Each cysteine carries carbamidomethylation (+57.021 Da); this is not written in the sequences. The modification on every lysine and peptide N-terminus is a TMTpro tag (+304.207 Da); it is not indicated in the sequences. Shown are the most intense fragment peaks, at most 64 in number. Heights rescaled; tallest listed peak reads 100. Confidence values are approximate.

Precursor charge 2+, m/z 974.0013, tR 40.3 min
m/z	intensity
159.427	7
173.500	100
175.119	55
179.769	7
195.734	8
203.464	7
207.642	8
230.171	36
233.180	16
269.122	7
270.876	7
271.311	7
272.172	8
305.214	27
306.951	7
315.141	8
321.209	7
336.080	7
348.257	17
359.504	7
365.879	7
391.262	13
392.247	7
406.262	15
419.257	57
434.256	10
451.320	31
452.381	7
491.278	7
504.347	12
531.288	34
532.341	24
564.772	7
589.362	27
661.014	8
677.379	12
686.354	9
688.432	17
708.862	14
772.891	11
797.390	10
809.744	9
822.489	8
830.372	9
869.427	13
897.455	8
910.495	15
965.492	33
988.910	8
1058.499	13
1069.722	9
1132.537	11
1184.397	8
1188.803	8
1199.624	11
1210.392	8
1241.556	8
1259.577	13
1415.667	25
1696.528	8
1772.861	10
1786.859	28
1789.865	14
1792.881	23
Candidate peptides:
1) NIGVSNFNHEQLDR | 99%
Molecular formula: C77[13C]7H132N24[15N]2O27
Monoisotopic mass: 1945.9931 Da
Precursor error: -2.6 ppm
Share of listed intensity explained: 40%
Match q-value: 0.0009
Measured neutral mass: 1945.988 Da
Labelled peaks: 175.119 (y1), 305.214 (intact tag), 391.262 (a1), 419.257 (b1), 504.347 (a2), 531.288 (y4), 532.341 (b2), 589.362 (b3), 688.432 (b4), 708.862 (b10++), 772.891 (b11++), 797.390 (y6), 965.492 (p-NH3++), 1058.499 (y8), 1241.556 (y10-H2O), 1259.577 (y10), 1415.667 (y12)

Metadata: Sample species: Rattus norvegicus. Sample conditions: material: whole brain. The peptides result from digestion with trypsin. Instrument: Orbitrap Fusion (fragmentation by HCD).